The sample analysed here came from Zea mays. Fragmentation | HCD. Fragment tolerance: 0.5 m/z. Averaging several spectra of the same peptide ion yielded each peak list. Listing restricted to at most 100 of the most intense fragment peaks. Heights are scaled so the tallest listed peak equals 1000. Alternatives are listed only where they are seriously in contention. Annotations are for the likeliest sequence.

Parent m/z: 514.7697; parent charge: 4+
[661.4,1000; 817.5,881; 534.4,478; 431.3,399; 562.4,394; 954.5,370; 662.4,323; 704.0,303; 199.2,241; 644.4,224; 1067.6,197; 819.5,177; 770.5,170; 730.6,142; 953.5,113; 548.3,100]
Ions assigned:
y6: 661.4
y8: 817.5
y10++: 534.4
y4: 431.3
b5-NH3: 562.4
y9: 954.5
y6 M+1: 662.4
y13++: 704.0
b2-NH3: 199.2
y6-NH3: 644.4
y10: 1067.6
b7-NH3: 770.5
y14-H2O++: 730.6
Leading candidate: QSLLHAHTTLHGVDDNIGK
Conf.: highly likely, 90%
Close rivals: nothing close
Modifications: none | Calculated monoisotopic mass: 2055.0498 Da | Bond coverage: 6 of 18 | Residues the ladder does not order: Q1-A6, H7-T9, G12-V13, N16-K19